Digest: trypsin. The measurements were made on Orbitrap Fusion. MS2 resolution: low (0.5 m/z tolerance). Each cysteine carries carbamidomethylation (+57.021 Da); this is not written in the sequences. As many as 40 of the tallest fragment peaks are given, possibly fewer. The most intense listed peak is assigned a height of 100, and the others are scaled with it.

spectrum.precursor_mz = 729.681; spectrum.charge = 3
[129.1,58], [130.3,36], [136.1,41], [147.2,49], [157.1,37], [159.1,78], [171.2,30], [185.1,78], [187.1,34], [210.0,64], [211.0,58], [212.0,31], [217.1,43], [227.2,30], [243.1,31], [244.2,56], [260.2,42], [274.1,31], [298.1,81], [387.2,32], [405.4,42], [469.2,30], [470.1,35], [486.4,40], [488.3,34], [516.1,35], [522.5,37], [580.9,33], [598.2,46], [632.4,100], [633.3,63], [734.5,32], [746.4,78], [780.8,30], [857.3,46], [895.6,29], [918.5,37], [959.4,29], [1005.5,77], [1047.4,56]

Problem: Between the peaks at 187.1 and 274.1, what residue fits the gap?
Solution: A residue mass of 87.0, that of serine (S), matches the observed gap of 87.0.

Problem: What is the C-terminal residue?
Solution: Lysine, i.e. K.

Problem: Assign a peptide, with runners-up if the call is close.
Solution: GESELYTSDTVMQNPQFIK
Assignment confidence: confident
Competing matches: none found

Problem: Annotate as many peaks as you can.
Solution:
- y1, 147.2
- y2, 260.2
- y5, 632.4
- y6, 746.4
- y8, 1005.5
- b2, 187.1
- b3, 274.1
- a2, 159.1
- imm(Y), 136.1

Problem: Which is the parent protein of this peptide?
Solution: Semaphorin-7A (SEMA7A, O75326), residues 208 to 226.

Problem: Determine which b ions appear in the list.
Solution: b2 and b3.

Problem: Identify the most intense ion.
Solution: Ion y5 is the peak at m/z 632.4: the last 5 residues (PQFIK), charge 1+.

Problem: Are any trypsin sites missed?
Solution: No site was missed.